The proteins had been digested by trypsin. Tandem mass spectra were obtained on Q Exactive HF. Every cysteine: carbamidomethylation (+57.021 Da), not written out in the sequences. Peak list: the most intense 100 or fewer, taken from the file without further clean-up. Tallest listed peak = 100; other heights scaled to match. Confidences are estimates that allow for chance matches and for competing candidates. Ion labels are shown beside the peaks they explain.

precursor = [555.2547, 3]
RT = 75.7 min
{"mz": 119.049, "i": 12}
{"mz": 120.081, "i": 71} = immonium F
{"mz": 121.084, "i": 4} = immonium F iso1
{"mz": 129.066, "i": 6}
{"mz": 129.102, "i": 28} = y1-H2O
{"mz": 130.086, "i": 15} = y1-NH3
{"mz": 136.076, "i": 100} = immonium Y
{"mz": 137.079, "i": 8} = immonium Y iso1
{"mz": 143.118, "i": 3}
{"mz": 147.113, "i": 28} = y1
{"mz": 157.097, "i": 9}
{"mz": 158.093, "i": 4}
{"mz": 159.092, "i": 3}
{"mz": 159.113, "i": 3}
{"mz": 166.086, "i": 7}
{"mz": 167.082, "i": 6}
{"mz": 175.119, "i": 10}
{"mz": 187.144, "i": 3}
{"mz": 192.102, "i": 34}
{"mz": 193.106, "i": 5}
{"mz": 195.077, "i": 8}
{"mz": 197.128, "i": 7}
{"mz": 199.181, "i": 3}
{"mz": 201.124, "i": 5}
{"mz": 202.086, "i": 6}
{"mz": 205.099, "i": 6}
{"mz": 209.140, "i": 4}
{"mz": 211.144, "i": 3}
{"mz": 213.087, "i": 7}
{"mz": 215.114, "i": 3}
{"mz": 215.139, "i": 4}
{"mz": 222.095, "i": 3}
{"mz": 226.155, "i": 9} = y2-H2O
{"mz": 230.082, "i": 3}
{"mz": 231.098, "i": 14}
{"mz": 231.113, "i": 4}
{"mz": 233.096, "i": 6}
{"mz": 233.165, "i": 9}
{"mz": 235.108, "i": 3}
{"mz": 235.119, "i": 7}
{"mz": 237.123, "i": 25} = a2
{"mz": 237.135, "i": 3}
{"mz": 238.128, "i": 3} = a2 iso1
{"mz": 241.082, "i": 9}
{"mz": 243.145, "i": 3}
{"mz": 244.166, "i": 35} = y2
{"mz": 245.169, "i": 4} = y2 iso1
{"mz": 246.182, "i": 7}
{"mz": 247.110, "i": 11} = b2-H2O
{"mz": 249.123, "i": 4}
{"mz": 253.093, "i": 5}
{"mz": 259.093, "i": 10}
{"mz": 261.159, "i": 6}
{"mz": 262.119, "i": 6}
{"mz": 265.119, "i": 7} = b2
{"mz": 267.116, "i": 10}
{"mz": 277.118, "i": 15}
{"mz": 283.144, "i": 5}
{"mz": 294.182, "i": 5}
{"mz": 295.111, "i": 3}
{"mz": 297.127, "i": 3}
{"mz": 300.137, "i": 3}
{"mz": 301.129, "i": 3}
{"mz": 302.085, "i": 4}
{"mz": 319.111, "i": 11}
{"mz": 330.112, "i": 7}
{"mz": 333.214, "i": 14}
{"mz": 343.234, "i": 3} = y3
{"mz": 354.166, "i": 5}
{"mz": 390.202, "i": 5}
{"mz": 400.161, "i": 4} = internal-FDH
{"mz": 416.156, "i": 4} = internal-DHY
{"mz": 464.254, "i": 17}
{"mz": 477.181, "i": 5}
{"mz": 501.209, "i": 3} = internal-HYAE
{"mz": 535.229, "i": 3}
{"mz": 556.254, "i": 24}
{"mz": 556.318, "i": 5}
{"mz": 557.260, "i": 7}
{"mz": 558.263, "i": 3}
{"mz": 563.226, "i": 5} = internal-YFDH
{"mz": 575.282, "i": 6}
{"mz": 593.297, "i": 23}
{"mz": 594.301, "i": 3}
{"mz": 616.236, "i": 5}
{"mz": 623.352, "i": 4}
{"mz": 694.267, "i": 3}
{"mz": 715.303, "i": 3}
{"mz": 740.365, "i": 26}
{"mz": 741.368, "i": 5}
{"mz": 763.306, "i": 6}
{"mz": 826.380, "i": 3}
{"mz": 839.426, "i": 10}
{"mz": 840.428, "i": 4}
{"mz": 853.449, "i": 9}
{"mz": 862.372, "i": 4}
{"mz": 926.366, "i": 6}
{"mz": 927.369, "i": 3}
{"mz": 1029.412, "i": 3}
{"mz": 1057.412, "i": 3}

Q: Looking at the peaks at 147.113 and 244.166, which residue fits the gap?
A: Gap: 97.053 | Match: proline (P) | Residue mass: 97.053

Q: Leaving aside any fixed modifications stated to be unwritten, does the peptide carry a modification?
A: None.

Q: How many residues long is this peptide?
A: 13 amino acid residues.

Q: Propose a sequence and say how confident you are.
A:
1) YTMYFDHYAEVPK [99%]

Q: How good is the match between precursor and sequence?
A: That is an error of +2.1 ppm, since the calculated m/z is 555.2536.

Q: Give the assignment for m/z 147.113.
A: The m/z 147.113 peak is y1, meaning the last residue (K), charge 1+.